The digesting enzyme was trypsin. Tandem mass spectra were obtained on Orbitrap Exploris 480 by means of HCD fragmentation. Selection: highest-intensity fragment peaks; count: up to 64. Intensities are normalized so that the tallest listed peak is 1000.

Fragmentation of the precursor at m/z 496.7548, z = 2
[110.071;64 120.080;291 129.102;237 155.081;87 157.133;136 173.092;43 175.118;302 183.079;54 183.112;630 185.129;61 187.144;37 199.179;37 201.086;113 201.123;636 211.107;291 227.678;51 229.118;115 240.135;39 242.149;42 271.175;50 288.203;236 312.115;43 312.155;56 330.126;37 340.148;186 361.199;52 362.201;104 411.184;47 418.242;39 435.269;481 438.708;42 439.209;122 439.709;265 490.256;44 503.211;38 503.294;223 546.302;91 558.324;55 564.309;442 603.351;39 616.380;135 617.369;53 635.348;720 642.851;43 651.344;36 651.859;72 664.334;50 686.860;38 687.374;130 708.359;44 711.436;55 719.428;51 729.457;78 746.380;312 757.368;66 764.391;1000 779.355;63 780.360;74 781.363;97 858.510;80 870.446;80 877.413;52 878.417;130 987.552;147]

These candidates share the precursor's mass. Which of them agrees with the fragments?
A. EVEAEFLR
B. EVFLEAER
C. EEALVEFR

Candidate A: EVEAEFLR. b and y ions matched: 7 for A, 3 for B and 2 for C.

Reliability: 0.99
Ions assigned: {"175.118": "y1", "288.203": "y2", "435.269": "y3", "564.309": "y4", "635.348": "y5", "764.391": "y6", "229.118": "b2", "271.175": "y2-17", "418.242": "y3-17", "546.302": "y4-18", "746.380": "y6-18", "211.107": "b2-18", "340.148": "b3-18", "411.184": "b4-18", "201.123": "a2", "173.092": "internal EA-28", "201.086": "internal EA", "312.115": "internal EAE-18", "330.126": "internal EAE", "120.080": "F immonium"}
Likely co-fragmented peptide: LAGEKEELLSQIR (3+, m/z 495.95): b2 185.129, b3 242.149, y4 503.294, y6 729.457, b7 757.368